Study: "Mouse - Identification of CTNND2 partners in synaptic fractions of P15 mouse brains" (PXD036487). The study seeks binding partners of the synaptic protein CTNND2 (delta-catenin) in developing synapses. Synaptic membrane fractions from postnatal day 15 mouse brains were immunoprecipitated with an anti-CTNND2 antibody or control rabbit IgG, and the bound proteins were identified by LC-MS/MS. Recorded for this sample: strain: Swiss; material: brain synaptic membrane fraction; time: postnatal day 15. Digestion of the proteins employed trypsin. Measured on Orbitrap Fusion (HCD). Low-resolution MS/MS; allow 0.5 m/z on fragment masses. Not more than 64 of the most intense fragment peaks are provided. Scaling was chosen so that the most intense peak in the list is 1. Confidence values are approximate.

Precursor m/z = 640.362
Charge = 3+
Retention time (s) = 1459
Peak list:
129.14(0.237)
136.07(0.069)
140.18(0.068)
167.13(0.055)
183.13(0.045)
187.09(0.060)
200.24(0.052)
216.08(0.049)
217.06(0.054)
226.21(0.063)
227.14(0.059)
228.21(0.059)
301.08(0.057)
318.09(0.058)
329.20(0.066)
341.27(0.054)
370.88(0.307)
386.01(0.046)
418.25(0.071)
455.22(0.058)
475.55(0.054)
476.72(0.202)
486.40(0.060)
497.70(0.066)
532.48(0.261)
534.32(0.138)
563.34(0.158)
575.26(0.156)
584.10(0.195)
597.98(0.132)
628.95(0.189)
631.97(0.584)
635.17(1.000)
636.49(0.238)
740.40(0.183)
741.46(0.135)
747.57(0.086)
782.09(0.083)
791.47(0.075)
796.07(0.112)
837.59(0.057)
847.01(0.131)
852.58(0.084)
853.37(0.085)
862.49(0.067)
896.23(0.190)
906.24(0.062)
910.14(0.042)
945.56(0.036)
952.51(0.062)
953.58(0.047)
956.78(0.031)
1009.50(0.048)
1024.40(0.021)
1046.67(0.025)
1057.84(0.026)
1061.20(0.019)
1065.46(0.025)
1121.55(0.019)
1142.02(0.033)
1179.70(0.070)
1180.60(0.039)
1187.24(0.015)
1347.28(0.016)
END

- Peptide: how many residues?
  18 residues in total.

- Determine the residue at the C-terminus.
  Arginine, written R.

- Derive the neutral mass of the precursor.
  1918.064 Da, obtained as 3 × (m/z − 1.00728).

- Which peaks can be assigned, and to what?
  200.24 -> a(2)+ | 216.08 -> y(3)++ | 228.21 -> b(2)+ | 301.08 -> a(3)+ | 329.20 -> b(3)+ | 370.88 -> y(6)++ | 476.72 -> y(8)++ | 597.98 -> y(17)+++ | 635.17 -> y(12)++ | 740.40 -> y(6)+ | 747.57 -> y(14)++ | 791.47 -> b(8)-H2O+ | 796.07 -> y(15)++ | 896.23 -> y(17)++ | 952.51 -> y(8)+ | 953.58 -> y(8)+ 13C | 1009.50 -> y(9)+ | 1046.67 -> b(11)-H2O+ | 1179.70 -> b(12)+

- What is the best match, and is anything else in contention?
  KVTPKPASTGPDPLVQQR 0.99

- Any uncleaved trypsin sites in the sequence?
  Missed cleavages: 1; C-terminal to K1.

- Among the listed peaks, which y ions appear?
  y3, y6, y8, y9, y12, y14, y15 and y17.

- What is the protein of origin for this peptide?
  Cyclin-dependent kinase 5 activator 2 (Cdk5r2, O35926), residues 82 to 99.